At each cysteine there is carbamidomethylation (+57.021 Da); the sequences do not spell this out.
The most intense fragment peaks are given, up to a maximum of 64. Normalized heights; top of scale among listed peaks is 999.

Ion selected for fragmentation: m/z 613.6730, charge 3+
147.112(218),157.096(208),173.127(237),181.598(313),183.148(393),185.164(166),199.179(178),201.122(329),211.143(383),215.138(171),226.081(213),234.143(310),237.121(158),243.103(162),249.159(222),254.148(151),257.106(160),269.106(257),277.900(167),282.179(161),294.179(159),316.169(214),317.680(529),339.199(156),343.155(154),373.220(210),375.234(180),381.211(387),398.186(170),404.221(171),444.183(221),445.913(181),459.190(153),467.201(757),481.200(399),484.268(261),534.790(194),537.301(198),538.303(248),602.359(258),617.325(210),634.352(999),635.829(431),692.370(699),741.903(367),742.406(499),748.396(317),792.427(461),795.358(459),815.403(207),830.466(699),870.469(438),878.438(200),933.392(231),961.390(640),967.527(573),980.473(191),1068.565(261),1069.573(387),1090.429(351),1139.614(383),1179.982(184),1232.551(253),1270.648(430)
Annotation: b2 (157.10); internal-LMA (316.17); b4-H2O (339.20); y3 (375.23); y8++ (484.27); y9++ (534.79); y5 (602.36); y11++ (635.83); y12++ (692.37); y13++ (741.90); y13++ isotope (742.41); y14++ (792.43); y7 (830.47); y16++ (870.47); y8 (967.53); y9 (1068.57); y10 (1139.61); y11 (1270.65)
Suggested sequence: VGVTVLMATHDINLISR
Match confidence: confident, 99%
Lower-ranked matches: n/a
Theoretical neutral mass: 1838.0084 Da
Precursor mass error: -6.1 ppm
Measured neutral mass: 1837.997 Da

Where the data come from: The enzyme used for digestion was trypsin. Precursors were fragmented using HCD; instrument: Orbitrap Fusion Lumos.